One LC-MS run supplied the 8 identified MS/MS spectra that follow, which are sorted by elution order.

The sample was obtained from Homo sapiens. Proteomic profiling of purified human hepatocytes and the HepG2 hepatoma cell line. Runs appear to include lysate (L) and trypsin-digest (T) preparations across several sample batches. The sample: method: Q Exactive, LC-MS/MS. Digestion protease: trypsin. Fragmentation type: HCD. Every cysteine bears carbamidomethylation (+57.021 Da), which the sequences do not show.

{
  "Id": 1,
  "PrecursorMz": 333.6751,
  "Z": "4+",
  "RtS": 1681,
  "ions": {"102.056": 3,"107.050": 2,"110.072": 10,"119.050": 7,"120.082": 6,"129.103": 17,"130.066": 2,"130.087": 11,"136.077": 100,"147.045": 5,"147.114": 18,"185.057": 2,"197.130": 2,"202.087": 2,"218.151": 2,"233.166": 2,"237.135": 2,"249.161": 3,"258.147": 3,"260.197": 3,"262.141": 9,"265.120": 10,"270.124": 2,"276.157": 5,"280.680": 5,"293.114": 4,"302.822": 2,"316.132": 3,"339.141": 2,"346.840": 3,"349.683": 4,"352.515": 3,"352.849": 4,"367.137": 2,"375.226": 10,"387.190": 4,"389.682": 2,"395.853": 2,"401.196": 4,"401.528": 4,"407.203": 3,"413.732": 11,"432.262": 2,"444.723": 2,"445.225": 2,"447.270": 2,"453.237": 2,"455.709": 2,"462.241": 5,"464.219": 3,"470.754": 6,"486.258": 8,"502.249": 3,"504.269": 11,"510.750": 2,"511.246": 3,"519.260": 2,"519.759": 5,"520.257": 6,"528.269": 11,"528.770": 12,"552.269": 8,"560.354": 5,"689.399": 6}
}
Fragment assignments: 147.11 -> y1 | 447.27 -> y4 | 560.35 -> y5 | 280.68 -> y5 2+ | 689.40 -> y6 | 413.73 -> y7 2+ | 276.16 -> y7 3+ | 470.75 -> y8 2+ | 528.27 -> y9 2+ | 352.52 -> y9 3+ | 129.10 -> y1-H2O | 130.09 -> y1-NH3 | 462.24 -> y8-NH3 2+ | 519.26 -> y9-H2O 2+ | 519.76 -> y9-NH3 2+ | 249.16 -> a2 | 367.14 -> int. N(deam)NH | 102.06 -> imm E | 110.07 -> imm H | 136.08 -> imm Y | 520.26 -> y9-NH3 2+ iso1 | 528.77 -> y9 2+ iso1
Proposed peptide: LYN(deam)NHEIRSGK
Conf.: 90%
Competing matches: LYNN(deam)HEIRSGK - 10%
Chemical formula: C57H90N18O19 | Protein match: Heterogeneous nuclear ribonucleoprotein Q (SYNCRIP, O60506) | Residues the ladder does not order: L1-Y2, R8-G10

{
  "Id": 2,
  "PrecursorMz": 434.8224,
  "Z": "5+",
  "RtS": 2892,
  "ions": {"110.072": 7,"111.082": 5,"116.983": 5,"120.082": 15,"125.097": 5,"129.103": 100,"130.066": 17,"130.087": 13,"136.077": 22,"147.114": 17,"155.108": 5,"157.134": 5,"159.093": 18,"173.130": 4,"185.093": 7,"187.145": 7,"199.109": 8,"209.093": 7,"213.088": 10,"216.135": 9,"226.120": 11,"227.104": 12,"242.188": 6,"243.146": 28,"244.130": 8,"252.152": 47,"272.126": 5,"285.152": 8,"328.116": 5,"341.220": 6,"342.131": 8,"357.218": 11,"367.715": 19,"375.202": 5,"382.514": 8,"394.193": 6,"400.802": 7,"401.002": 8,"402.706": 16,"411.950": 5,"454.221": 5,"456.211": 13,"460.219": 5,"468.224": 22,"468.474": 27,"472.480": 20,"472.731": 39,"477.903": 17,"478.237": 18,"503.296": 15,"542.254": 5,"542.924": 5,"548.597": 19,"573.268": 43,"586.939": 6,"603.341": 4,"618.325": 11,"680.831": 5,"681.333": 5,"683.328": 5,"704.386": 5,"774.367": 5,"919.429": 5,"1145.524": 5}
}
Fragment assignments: 147.11 -> y1 | 503.30 -> y4 | 252.15 -> y4 2+ | 618.33 -> y5 | 402.71 -> y6 2+ | 919.43 -> y7 | 460.22 -> y7 2+ | 1145.52 -> y9 | 573.27 -> y9 2+ | 382.51 -> y9 3+ | 680.83 -> y11 2+ | 454.22 -> y11 3+ | 477.90 -> y12 3+ | 548.60 -> y14 3+ | 586.94 -> y15 3+ | 400.80 -> y17 5+ | 129.10 -> y1-H2O | 130.09 -> y1-NH3 | 243.15 -> y4-H2O 2+ | 394.19 -> y6-NH3 2+ | 328.12 -> int. DPD | 342.13 -> int. PED | 456.21 -> int. KDPD | 159.09 -> imm W | 401.00 -> y17 5+ iso1 | 478.24 -> y12 3+ iso1 | 681.33 -> y11 2+ iso1
Proposed peptide: (ac)-KIKDPDASKPEDWDERAK
Conf.: 95%
Chemical formula: C94H148N26O33 | Protein match: Calreticulin (CALR, P27797) | Residues the ladder does not order: I2-K3, P5-D6, S8-K9, P10-E11, E15-A17

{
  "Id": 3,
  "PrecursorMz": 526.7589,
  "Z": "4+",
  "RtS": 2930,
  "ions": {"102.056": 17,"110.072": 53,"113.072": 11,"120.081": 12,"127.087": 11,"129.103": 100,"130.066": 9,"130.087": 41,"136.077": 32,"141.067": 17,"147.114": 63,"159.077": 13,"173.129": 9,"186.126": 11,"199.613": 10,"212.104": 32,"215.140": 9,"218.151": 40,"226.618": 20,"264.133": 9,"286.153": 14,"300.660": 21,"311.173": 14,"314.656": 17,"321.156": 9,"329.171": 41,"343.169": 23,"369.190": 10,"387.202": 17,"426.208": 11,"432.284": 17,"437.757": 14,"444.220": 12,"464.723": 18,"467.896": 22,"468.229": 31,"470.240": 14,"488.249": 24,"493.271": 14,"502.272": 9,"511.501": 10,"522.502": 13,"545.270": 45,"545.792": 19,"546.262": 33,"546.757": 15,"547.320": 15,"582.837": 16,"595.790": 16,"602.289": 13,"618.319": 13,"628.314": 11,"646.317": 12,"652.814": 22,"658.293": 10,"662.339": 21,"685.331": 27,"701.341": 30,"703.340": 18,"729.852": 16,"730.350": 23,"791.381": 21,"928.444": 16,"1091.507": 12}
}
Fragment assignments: 147.11 -> y1 | 218.15 -> y2 | 432.28 -> y4 | 662.34 -> y6 | 791.38 -> y7 | 928.44 -> y8 | 464.72 -> y8 2+ | 1091.51 -> y9 | 546.26 -> y9 2+ | 595.79 -> y10 2+ | 652.81 -> y11 2+ | 701.34 -> y12 2+ | 467.90 -> y12 3+ | 729.85 -> y13 2+ | 286.15 -> b2 | 387.20 -> b3 | 488.25 -> b4 | 545.27 -> b5 | 646.32 -> b6 | 703.34 -> b7 | 129.10 -> y1-H2O | 130.09 -> y1-NH3 | 369.19 -> b3-H2O | 470.24 -> b4-H2O | 264.13 -> b5-H2O 2+ | 628.31 -> b6-H2O | 314.66 -> b6-H2O 2+ | 685.33 -> b7-H2O | 343.17 -> b7-H2O 2+ | 522.50 -> parent-NH3 4+ | 141.07 -> int. TG-H2O | 159.08 -> int. TG | 212.10 -> int. PN | 215.14 -> int. TI | 311.17 -> int. PNV | 102.06 -> imm E | 110.07 -> imm H | 136.08 -> imm Y | 468.23 -> y12 3+ iso1 | 730.35 -> y13 2+ iso1
Proposed peptide: RETTGTGPNVYHEN(deam)DTIAK
Conf.: 99%
Chemical formula: C88H138N26O34 | Protein match: Vacuolar protein sorting-associated protein 26B (VPS26B, Q4G0F5) | Residues the ladder does not order: R1-E2, N14-D15, T16-I17

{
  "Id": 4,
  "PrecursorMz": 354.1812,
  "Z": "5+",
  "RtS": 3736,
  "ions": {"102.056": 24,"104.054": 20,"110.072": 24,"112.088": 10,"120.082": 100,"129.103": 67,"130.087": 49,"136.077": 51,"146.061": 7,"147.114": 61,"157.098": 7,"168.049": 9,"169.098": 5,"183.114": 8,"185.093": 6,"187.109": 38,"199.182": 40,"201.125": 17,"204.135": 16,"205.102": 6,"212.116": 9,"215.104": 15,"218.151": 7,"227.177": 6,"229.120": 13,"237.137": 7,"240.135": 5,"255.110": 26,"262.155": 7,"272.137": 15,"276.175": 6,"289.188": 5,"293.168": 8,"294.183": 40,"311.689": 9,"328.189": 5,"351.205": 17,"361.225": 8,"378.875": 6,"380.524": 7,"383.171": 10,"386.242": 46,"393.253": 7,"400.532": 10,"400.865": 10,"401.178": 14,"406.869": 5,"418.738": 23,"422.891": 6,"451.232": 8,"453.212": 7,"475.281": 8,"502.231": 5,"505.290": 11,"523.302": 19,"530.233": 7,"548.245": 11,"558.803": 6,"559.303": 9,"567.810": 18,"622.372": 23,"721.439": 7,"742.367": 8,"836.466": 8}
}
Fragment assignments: 147.11 -> y1 | 294.18 -> y2 | 393.25 -> y3 | 567.81 -> y9 2+ | 378.88 -> y9 3+ | 272.14 -> b2 | 401.18 -> b3 | 502.23 -> b4 | 129.10 -> y1-H2O | 130.09 -> y1-NH3 | 276.18 -> y2-H2O | 558.80 -> y9-H2O 2+ | 255.11 -> b2-NH3 | 383.17 -> b3-H2O | 201.13 -> int. VE-CO | 229.12 -> int. VE | 328.19 -> int. VEV | 102.06 -> imm E | 104.05 -> imm M | 110.07 -> imm H | 112.09 -> imm R-NH3 | 120.08 -> imm F | 136.08 -> imm Y | 559.30 -> y9-H2O 2+ iso1
Proposed peptide: DRETMGHRYVEVFK
Conf.: 98%
Chemical formula: C77H119N23O23S | Residues the ladder does not order: D1-R2, G6-E11

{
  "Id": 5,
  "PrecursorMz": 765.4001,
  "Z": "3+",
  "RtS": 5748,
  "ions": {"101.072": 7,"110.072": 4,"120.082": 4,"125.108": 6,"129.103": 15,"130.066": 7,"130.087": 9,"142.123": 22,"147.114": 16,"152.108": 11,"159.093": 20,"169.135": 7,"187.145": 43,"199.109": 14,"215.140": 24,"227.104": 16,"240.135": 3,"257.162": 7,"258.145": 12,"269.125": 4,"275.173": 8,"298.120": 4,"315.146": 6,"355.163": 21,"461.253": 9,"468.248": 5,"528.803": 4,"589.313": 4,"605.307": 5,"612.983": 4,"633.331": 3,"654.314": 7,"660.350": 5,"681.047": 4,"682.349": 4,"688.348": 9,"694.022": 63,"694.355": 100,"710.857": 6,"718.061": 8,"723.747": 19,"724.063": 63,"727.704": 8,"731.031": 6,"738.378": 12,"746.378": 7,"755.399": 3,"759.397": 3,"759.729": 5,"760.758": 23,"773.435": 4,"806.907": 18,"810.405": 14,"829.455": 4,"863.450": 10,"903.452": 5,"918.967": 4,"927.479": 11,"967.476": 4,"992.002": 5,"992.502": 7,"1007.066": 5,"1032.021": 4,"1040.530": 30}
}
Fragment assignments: 147.11 -> y1 | 275.17 -> y2 | 461.25 -> y3 | 589.31 -> y4 | 660.35 -> y5 | 773.44 -> y6 | 738.38 -> y12 2+ | 806.91 -> y13 2+ | 863.45 -> y14 2+ | 927.48 -> y15 2+ | 992.00 -> y16 2+ | 1040.53 -> y17 2+ | 694.02 -> y17 3+ | 727.70 -> y18 3+ | 215.14 -> b2 | 129.10 -> y1-H2O | 130.09 -> y1-NH3 | 257.16 -> y2-H2O | 258.15 -> y2-NH3 | 918.97 -> y15-NH3 2+ | 1032.02 -> y17-NH3 2+ | 688.35 -> b12-NH3 2+ | 187.15 -> a2 | 759.40 -> parent-H2O 3+ | 759.73 -> parent-NH3 3+ | 355.16 -> int. PEQ | 468.25 -> int. PEQL | 605.31 -> int. PEQLH | 101.07 -> imm Q | 110.07 -> imm H | 159.09 -> imm W | 694.36 -> y17 3+ iso1 | 992.50 -> y16 2+ iso1
Proposed peptide: LTPEQLHSMRQAELAQWQK
Conf.: 99%
Chemical formula: C100H160N30O30S | Protein match: Cytochrome c oxidase assembly factor 3 homolog, mitochondrial (COA3, Q9Y2R0) | Residues the ladder does not order: S8-E13

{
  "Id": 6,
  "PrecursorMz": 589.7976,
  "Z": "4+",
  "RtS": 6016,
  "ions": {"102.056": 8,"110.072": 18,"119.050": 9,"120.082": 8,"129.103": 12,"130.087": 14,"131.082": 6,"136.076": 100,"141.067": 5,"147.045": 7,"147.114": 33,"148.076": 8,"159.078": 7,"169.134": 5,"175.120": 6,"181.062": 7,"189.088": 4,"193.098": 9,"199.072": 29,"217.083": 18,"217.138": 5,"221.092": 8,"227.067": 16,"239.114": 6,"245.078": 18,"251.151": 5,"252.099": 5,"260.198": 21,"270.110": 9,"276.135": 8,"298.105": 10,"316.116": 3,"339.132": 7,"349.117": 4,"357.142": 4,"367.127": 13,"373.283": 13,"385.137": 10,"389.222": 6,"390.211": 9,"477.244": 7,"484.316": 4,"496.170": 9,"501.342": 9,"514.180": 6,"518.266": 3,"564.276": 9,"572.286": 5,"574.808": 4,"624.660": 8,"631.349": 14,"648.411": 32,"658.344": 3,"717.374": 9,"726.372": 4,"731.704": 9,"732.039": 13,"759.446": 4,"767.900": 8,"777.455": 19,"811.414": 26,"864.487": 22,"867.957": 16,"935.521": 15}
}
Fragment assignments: 175.12 -> y1 | 390.21 -> y4 | 477.24 -> y5 | 564.28 -> y6 | 518.27 -> y10 2+ | 574.81 -> y11 2+ | 631.35 -> y12 2+ | 717.37 -> y14 2+ | 767.90 -> y15 2+ | 811.41 -> y16 2+ | 867.96 -> y17 2+ | 624.66 -> y18 3+ | 658.34 -> y19 3+ | 731.70 -> y21 3+ | 221.09 -> b2 | 193.10 -> a2 | 102.06 -> imm E | 110.07 -> imm H | 136.08 -> imm Y | 732.04 -> y21 3+ iso1
Proposed peptide: YGYTHLSTGDLLRSEVSSGSAR
Conf.: 99%
Chemical formula: C100H158N30O36 | Protein match: Adenylate kinase isoenzyme 1 (AK1, P00568) | Residues the ladder does not order: G9-D10, R13-V16, G19-A21

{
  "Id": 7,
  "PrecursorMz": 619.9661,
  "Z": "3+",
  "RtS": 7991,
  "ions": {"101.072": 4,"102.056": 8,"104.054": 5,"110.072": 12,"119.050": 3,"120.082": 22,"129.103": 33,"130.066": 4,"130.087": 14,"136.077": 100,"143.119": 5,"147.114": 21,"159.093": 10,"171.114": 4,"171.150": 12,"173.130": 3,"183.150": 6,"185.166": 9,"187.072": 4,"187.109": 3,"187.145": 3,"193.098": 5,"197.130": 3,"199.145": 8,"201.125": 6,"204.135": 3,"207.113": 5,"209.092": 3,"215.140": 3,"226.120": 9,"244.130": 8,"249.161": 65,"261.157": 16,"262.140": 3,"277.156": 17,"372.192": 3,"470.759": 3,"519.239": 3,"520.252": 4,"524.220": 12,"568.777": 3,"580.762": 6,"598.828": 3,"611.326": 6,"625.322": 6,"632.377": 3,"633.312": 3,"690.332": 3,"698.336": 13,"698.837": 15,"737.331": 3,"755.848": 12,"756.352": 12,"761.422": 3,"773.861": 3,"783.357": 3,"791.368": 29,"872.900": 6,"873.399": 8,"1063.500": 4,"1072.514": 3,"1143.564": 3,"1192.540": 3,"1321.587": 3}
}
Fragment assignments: 147.11 -> y1 | 261.16 -> y2 | 519.24 -> y4 | 698.34 -> y11 2+ | 755.85 -> y12 2+ | 791.37 -> y13 2+ | 872.90 -> y14 2+ | 277.16 -> b2 | 129.10 -> y1-H2O | 130.09 -> y1-NH3 | 244.13 -> y2-NH3 | 372.19 -> y3-H2O | 249.16 -> a2 | 187.07 -> int. AN(deam) | 102.06 -> imm E | 104.05 -> imm M | 120.08 -> imm F | 136.08 -> imm Y | 698.84 -> y11 2+ iso1 | 756.35 -> y12 2+ iso1 | 873.40 -> y14 2+ iso1
Proposed peptide: LYAN(deam)MFERLAEEENK
Conf.: 98%
Chemical formula: C81H124N20O28S | Protein match: Peptidyl-prolyl cis-trans isomerase FKBP4 (FKBP4, Q02790) | Residues the ladder does not order: M5-E11

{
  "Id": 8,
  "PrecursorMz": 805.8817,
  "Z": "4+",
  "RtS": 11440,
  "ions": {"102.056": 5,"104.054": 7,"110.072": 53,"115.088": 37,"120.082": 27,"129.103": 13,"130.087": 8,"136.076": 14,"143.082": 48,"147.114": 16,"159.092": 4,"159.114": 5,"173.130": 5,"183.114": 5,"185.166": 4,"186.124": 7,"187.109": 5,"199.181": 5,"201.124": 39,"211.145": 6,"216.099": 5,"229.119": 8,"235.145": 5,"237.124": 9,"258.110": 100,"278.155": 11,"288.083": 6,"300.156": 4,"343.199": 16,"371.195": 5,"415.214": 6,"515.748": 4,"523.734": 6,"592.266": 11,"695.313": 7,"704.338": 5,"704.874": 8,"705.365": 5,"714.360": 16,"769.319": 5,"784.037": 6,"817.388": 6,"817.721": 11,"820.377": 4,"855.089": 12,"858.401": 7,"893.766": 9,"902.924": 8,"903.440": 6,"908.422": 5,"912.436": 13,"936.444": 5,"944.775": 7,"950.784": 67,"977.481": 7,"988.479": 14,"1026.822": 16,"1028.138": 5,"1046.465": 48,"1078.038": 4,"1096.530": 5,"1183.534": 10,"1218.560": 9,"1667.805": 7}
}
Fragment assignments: 147.11 -> y1 | 278.16 -> y2 | 415.21 -> y3 | 820.38 -> y6 | 1046.47 -> y8 | 523.73 -> y8 2+ | 1183.53 -> y9 | 592.27 -> y9 2+ | 817.39 -> y20 3+ | 855.09 -> y21 3+ | 912.44 -> y23 3+ | 950.78 -> y24 3+ | 988.48 -> y25 3+ | 1026.82 -> y26 3+ | 143.08 -> b2 | 258.11 -> b3 | 371.20 -> b4 | 129.10 -> y1-H2O | 130.09 -> y1-NH3 | 115.09 -> a2 | 343.20 -> a4 | 201.12 -> int. DL-CO | 229.12 -> int. DL | 288.08 -> int. N(deam)GD | 300.16 -> int. ADL | 769.32 -> int. PEEFEH | 102.06 -> imm E | 104.05 -> imm M | 110.07 -> imm H | 120.08 -> imm F | 817.72 -> y20 3+ iso1
Proposed peptide: AADLN(deam)GDLTATREEFTAFLHPEEFEHMK
Conf.: 90%
Chemical formula: C142H210N36O48S | Protein match: Reticulocalbin-1 (RCN1, Q15293) | Residues the ladder does not order: G6-D7, T9-L19, P21-E22, E23-E25